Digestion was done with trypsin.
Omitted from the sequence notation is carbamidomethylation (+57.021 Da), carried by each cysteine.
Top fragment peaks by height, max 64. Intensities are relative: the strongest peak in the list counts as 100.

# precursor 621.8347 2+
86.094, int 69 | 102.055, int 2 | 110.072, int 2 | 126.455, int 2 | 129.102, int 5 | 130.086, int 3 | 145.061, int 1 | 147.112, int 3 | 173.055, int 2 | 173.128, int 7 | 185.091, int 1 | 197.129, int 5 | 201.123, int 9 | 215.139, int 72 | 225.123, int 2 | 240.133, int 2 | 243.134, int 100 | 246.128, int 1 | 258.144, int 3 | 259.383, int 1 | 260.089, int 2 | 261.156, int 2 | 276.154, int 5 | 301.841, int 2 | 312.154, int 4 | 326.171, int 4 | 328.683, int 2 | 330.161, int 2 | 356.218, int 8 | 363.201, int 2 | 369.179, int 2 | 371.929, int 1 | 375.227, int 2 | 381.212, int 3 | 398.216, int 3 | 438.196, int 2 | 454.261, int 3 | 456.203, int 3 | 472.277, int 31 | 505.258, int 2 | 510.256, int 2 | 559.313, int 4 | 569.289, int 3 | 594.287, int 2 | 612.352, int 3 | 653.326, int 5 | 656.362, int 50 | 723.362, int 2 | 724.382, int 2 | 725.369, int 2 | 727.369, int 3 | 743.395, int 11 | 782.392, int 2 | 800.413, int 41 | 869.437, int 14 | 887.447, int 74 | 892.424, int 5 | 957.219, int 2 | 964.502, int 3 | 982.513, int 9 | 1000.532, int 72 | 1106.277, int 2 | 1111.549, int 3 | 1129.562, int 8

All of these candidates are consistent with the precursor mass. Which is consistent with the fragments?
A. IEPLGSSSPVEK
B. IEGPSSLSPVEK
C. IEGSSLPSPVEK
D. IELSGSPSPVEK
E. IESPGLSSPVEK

Option: D; peptide: IELSGSPSPVEK. b and y ions with a match: 8 for A, 8 for B, 10 for C, 14 for D and 9 for E.

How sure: very strong, 99%
Fragment annotation: Imm-E at 102.055, y1-H2O at 129.102, y1-NH3 at 130.086, internal-SG at 145.061, y1 at 147.112, internal-LS-CO at 173.128, internal-SP at 185.091, internal-PV at 197.129, internal-LS at 201.123, a2 at 215.139, b2-H2O at 225.123, b2 at 243.134, y2-H2O at 258.144, y2 at 276.154, internal-PVE at 326.171, y6^2 at 328.683, b3 at 356.218, y7-H2O^2 at 363.201, internal-SPSP at 369.179, y3 at 375.227, internal-PSPV at 381.212, y4-H2O at 454.261, y4 at 472.277, internal-PSPVE at 510.256, y5 at 559.313, b6-H2O at 569.289, y6 at 656.362, y7 at 743.395, y8 at 800.413, y9-H2O at 869.437, y9 at 887.447, y10-H2O at 982.513, y10 at 1000.532, y11-H2O at 1111.549, y11 at 1129.562